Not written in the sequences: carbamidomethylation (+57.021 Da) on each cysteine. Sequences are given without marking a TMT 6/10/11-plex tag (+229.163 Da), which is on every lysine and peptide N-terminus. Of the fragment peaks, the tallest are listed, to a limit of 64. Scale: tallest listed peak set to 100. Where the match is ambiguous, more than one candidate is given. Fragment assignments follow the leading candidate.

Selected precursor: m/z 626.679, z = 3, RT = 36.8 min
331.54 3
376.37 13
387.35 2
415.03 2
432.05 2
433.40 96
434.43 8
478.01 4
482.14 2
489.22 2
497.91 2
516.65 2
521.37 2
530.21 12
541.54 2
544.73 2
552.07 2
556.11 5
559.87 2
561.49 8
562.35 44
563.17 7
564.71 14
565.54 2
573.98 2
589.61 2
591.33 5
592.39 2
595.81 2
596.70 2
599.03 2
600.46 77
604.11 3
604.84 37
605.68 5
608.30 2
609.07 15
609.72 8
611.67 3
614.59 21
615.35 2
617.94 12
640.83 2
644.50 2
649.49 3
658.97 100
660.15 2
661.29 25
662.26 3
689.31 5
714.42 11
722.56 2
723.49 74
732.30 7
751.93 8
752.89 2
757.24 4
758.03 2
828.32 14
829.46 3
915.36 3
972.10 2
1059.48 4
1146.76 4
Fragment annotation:
- y1, 376.37
- y2, 433.40
- y2 M+1, 434.43
- b9 2+, 530.21
- y10 2+, 561.49
- y3, 562.35
- y3 M+1, 563.17
- b10-H2O 2+, 564.71
- b11-H2O 2+, 600.46
- b11 2+, 609.72
- y11 2+, 617.94
- b12 2+, 658.97
- y4, 661.29
- y4 M+1, 662.26
- y5-H2O or b13-H2O 2+, 714.42
- b13 2+, 723.49
- y5, 732.30
- b14 2+, 751.93
- b5, 757.24
- b6, 828.32
- b6 M+1, 829.46
- b7, 915.36
- b9, 1059.48
Leading candidate: ADIDLASGSSAVEGK
Confidence in the match: 99%
Formula: C74[13C]8H138N18[15N]2O29; Calculated monoisotopic mass: 1877.0148 Da; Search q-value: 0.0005; Protein match: OTU domain-containing protein 4 (Otud4, B2RRE7); Position in protein: 940-954; Organism: Mus musculus; Measured neutral mass: 1877.015 Da

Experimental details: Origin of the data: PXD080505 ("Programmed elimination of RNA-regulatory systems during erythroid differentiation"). Species listed for the study: Homo sapiens and Mus musculus. Protein digestion was performed with trypsin. Which fragmentation method? CID. Expect fragment mass errors of up to 0.5 m/z.